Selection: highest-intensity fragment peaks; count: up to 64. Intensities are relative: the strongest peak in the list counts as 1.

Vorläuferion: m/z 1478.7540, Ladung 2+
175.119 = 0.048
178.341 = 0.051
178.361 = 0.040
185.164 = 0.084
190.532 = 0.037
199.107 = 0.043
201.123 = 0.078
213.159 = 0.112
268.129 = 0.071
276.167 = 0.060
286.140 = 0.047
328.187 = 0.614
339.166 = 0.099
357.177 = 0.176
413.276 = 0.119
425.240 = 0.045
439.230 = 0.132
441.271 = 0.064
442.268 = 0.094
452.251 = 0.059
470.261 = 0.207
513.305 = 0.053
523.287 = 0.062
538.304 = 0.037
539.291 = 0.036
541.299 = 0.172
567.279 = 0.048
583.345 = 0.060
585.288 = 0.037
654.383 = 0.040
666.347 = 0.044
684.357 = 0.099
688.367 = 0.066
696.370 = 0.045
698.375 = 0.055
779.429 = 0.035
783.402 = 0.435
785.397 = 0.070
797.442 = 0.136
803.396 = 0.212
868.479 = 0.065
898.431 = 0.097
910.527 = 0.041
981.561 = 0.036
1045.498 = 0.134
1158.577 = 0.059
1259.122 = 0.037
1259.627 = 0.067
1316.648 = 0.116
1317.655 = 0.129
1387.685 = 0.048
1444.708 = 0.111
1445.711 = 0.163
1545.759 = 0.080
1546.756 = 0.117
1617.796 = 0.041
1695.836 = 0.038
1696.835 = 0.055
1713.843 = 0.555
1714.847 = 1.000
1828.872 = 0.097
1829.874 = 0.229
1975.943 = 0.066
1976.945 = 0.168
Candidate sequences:
1. IVDIPTSALAFDPATGAGTIFDSGTVYTR: 99%
PTMs: none
Monoisotopic mass: 2955.4866 Da
Precursor mass error: +2.3 ppm
Cleavages seen: 22 of 28
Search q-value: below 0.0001
Fragment annotation: 1714.85 -> y17 M+1, 328.19 -> b3, 1713.84 -> y17, 783.40 -> y7, 470.26 -> internal-PTSAL, 357.18 -> internal-PTSA, 541.30 -> internal-PTSALA, 1445.71 -> y14 M+1, 797.44 -> b8, 1045.50 -> y9, 439.23 -> y3, 1317.66 -> y12 M+1, 413.28 -> a4, 1546.76 -> y15 M+1, 1316.65 -> y12, 213.16 -> b2, 1444.71 -> y14, 898.43 -> y8, 1828.87 -> y18, 185.16 -> a2, 1545.76 -> y15, 201.12 -> internal-TV, 268.13 -> internal-PTS-18, 1259.63 -> y11, 1975.94 -> y19, 441.27 -> b4, 276.17 -> y2, 1158.58 -> y10, 1696.84 -> y17-17, 1387.69 -> y13, 175.12 -> y1, 286.14 -> internal-PTS, 425.24 -> internal-VDIP, 696.37 -> y6, 199.11 -> internal-PT, 910.53 -> b9, 1695.84 -> y17-18, 538.30 -> y4, 981.56 -> b10, 779.43 -> b8-18

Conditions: Taxonomy: Arabidopsis thaliana. Conditions of this sample: material: whole seedlings; time: 11 days old. Protein digestion was performed with trypsin. For these measurements the instrument was Orbitrap Fusion Lumos and fragmentation was done by HCD.